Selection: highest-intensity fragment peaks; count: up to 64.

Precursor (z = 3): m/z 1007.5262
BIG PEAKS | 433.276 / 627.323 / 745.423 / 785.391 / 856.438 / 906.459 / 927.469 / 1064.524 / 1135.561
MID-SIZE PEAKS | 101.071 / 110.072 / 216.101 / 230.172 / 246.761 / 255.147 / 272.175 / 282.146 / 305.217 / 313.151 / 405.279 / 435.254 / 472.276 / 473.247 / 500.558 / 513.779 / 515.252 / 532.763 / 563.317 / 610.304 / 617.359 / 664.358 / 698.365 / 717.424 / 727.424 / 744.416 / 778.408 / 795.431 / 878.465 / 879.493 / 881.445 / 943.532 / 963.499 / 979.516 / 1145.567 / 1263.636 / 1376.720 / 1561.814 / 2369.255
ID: (+304.21)-QPSQPTTSQSLGQLQAHAASAPGSNPR
P(correct): 0.99
Modifications: a TMTpro tag on the N-terminus; Elemental formula: C120[13C]7H207N39[15N]2O44; Mass error: +5.7 ppm; Matched intensity: 75%; Bonds covered: 17 of 26; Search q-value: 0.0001; Measured neutral mass: 3019.557 Da; Stretches of unproven order: P2-S3, P5-T6, T7-Q9, S10-L11, G12-Q13, P22-G23, S24-N25, P26-R27
What each peak is: {"b1": 433.276, "b4": 745.423, "y6": 627.323, "y10": 927.469, "y11": 1064.524, "y9": 856.438, "y12": 1135.561, "y8": 785.391, "y13": 1263.636, "y16": 1561.814, "a1": 405.279, "y7": 698.365, "Imm-H": 110.072, "b6": 943.532, "b3": 617.359, "y6-NH3": 610.304, "y2": 272.175, "a4": 717.424, "y14": 1376.720, "Imm-Q": 101.071, "whole tag": 305.217, "b4-H2O": 727.424, "internal PSQ": 313.151, "y11 2+": 532.763, "y2-NH3": 255.147, "internal PTTSQ": 515.252, "y18 2+": 881.445, "internal SQ": 216.101, "y4": 473.247}

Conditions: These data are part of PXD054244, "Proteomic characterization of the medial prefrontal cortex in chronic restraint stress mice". Source organism: Mus musculus. Protein digestion was performed with trypsin. Instrument used: Orbitrap Fusion Lumos.